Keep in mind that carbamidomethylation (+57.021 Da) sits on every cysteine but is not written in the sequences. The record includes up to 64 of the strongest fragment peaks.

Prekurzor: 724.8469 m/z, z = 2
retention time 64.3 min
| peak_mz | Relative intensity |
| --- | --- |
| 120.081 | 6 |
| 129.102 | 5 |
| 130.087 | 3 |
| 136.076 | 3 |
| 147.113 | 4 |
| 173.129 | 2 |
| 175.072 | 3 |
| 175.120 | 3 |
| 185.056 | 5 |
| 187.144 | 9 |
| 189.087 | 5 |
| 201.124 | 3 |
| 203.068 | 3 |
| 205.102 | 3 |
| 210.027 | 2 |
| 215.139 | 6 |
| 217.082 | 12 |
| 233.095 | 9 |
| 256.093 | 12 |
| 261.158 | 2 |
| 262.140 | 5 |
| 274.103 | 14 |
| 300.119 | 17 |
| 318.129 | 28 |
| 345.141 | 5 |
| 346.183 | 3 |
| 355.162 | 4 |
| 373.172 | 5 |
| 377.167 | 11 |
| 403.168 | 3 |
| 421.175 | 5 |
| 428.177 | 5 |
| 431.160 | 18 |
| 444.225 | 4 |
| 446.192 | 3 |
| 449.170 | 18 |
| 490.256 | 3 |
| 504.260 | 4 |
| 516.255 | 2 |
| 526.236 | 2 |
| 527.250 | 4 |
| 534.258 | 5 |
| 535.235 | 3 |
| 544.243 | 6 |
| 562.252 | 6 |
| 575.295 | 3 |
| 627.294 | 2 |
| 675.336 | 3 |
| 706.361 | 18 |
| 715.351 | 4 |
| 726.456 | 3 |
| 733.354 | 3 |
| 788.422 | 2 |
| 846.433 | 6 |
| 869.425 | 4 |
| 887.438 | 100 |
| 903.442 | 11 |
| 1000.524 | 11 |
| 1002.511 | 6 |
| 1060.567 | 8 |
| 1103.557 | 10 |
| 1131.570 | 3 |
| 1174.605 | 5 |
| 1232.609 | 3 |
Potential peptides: {"SETMIPSQAGWNK": "firm"}
Theoretical neutral mass: 1447.6766 Da | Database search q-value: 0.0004 | Source protein: Uncharacterized protein (WBGene00096231, A0A8R1Y9X9) | Position in protein: 632-644 | Protein's organism: Pristionchus pacificus | Stretches of unproven order: S1-E2, P6-Q8, G10-W11
Matched peaks: 129.102 y1-H2O | 130.087 y1-NH3 | 147.113 y1 | 189.087 a2 | 205.102 internal TM-CO | 217.082 b2 | 233.095 internal TM | 261.158 y2 | 300.119 b3-H2O | 318.129 b3 | 346.183 internal TMI | 421.175 a4 | 431.160 b4-H2O | 444.225 y8++ | 449.170 b4 | 504.260 y4 | 534.258 a5 | 544.243 b5-H2O | 562.252 b5 | 575.295 y5 | 627.294 internal PSQAGW | 869.425 y8-H2O | 887.438 y8 | 1000.524 y9 | 1131.570 y10 | 1232.609 y11

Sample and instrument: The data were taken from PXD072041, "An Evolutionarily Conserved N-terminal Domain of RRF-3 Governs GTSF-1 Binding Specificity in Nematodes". The study covers Caenorhabditis briggsae and Pristionchus pacificus. The sample: material: whole animals (gravid adults); genotype: wild type; treatment: IgG control (rabbit IgG); time: adult; extract: immunoprecipitation. Protein digestion was performed with trypsin. Data were collected with HCD fragmentation on Q Exactive Plus.